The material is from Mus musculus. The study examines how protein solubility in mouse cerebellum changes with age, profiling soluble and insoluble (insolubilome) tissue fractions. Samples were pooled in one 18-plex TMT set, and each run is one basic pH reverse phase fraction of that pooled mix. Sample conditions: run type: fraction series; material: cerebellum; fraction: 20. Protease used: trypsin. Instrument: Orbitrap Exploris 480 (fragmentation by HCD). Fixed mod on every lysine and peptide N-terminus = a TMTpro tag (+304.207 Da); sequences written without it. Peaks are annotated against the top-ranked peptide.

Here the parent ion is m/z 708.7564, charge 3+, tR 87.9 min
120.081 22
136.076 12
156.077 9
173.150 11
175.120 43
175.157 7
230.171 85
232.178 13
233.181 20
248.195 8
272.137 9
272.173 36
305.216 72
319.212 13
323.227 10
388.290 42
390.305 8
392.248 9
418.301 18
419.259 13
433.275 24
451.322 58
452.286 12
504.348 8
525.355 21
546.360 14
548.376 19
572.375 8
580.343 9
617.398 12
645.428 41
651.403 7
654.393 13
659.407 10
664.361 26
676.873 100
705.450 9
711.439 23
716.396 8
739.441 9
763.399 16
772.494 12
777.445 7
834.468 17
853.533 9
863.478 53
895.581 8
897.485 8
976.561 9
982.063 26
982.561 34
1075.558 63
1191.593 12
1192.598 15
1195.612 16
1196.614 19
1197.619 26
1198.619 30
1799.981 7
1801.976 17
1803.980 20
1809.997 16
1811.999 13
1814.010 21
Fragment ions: {"175.120": "y1 +R", "863.478": "y7", "1075.558": "y9 +PD", "433.275": "b1 +Q", "546.360": "b2 +L", "617.398": "b3 +A", "525.355": "b4++ +K", "272.137": "y2-NH3", "120.081": "imm(F)", "305.216": "cleaved tag"}
Candidates, best first:
- QLAKPDNTLFVNR (99%)
Mods: only the fixed ones; Elemental formula: C83[13C]14H160N22[15N]4O26; Calculated monoisotopic mass: 2123.2348 Da; Bonds covered: 6 of 12; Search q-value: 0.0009; Protein match: Vacuolar protein sorting-associated protein 8 homolog (Vps8, Q0P5W1); Protein positions: 839-851; Measured neutral mass: 2123.247 Da; Stretches of unproven order: P5-D6, N7-N12